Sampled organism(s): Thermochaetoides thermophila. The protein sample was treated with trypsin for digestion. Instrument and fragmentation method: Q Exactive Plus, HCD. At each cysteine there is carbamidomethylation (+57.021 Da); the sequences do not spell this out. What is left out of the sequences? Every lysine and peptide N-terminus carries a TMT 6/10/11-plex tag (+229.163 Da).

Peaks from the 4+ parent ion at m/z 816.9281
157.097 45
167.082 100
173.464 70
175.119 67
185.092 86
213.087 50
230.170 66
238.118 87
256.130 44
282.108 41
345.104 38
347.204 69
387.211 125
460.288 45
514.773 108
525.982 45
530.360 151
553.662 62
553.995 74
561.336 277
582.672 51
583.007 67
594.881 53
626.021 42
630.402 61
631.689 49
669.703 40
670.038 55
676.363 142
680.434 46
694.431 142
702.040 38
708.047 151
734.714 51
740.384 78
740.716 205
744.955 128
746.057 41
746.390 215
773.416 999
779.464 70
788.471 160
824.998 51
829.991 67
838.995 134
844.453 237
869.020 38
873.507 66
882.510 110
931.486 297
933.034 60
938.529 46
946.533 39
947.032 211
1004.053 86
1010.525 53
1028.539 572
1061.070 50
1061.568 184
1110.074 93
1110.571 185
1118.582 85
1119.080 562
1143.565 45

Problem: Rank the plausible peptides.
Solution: KKDEAQTSTSENDDPSAPDTITAR
Probability correct: 0.99

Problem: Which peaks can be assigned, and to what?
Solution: int(PS-CO) = 157.097; int(PS-H2O) = 167.082; y1+ = 175.119; int(PS) = 185.092; int(DP) = 213.087; whole tag = 230.170; int(PSA-H2O) = 238.118; int(PSA) = 256.130; int(NDD) = 345.104; y3+ = 347.204; y7++ = 387.211; y4+ = 460.288; y10++ = 514.773; b8+++ = 525.982; b3++ = 530.360; y5+ = 561.336; b4++ = 594.881; b5++ = 630.402; b11+++ = 631.689; b12+++ = 669.703; b12+++ 13C = 670.038; y6+ = 676.363; b6++ = 694.431; b13+++ = 708.047; b7++ = 744.955; b14+++ = 746.390; y7+ = 773.416; b8-H2O++ = 779.464; b8++ = 788.471; b9-H2O++ = 829.991; b9++ = 838.995; y8+ = 844.453; b10-H2O++ = 873.507; b10++ = 882.510; y9+ = 931.486; b11++ = 947.032; b12++ = 1004.053; y10-H2O+ = 1010.525; y10+ = 1028.539; b13++ = 1061.568; b14-H2O++ = 1110.074; b14-NH3++ = 1110.571; b14++ = 1119.080; y11+ = 1143.565

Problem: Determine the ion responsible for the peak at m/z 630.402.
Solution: The ion b5++ gives the peak at m/z 630.402; it corresponds to the first 5 residues (KKDEA), charge 2+.

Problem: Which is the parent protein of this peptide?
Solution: Metallo-beta-lactamase domain-containing protein (CTHT_0035210, G0S6Q4, Chaetomium thermophilum), residues 268 to 291.

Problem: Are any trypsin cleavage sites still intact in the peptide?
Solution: 2 missed: after K1 and K2.